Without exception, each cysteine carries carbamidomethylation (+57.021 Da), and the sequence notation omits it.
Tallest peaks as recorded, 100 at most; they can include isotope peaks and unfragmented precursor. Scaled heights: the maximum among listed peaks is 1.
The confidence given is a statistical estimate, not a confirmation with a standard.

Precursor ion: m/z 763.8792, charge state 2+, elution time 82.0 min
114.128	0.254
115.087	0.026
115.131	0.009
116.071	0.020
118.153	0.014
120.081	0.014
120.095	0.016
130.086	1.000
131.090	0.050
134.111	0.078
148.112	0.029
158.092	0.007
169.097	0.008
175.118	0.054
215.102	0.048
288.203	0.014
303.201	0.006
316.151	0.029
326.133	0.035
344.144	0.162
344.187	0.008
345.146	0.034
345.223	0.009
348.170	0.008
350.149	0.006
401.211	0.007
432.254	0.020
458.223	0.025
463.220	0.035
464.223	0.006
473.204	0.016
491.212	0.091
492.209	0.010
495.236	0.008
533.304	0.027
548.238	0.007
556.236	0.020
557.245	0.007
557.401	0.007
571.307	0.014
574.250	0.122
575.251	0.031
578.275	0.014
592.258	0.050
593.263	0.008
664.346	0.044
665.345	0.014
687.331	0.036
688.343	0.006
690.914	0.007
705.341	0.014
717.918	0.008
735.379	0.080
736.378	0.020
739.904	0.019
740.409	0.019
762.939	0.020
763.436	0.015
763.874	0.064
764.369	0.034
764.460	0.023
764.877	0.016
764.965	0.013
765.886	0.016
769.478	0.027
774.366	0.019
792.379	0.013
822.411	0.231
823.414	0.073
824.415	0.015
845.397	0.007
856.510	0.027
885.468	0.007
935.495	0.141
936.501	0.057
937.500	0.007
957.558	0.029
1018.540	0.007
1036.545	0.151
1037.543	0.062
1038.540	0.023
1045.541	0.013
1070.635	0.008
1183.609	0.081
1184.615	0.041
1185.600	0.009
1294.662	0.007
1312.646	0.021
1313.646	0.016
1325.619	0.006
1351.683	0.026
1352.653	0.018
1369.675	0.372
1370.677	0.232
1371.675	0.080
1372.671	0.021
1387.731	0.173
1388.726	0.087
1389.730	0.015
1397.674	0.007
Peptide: [Acetyl]-DAVYTLSAMTSGIR
Reliability: 0.99
Could also be: none in contention
Elemental formula: C65H107N17O23S
Share of listed intensity explained: 33%
Source protein: TRIO and F-actin-binding protein (TRIOBP, Q9H2D6)
Position in protein: 1862-1875
Species: Homo sapiens
Stretches of unproven order: D1-Y4
Interpreted peaks: 158.09 y1-NH3, 175.12 y1, 288.20 y2, 345.22 y3, 432.25 y4, 463.22 a4, 464.22 a4 13C, 473.20 b4-H2O, 491.21 b4, 533.30 y5, 574.25 b5-H2O, 575.25 b5-H2O 13C, 592.26 b5, 593.26 b5 13C, 664.35 y6, 665.35 y6 13C, 687.33 b6-H2O, 705.34 b6, 735.38 y7, 736.38 y7 13C, 763.87 precursor^2, 764.37 precursor^2 13C, 764.88 precursor^2 13C2, 774.37 b7-H2O, 792.38 b7, 822.41 y8, 823.41 y8 13C, 824.42 y8 13C2, 845.40 b8-H2O, 935.50 y9, 936.50 y9 13C, 937.50 y9 13C2, 1018.54 y10-H2O, 1036.55 y10, 1037.54 y10 13C, 1038.54 y10 13C2, 1351.68 y13-H2O, 1352.65 b13

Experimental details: Sampled organism(s): Homo sapiens. Recorded for this sample: method: dimethyl labeling, reverse. Digestion protease: trypsin. Ion dissociation was performed by HCD.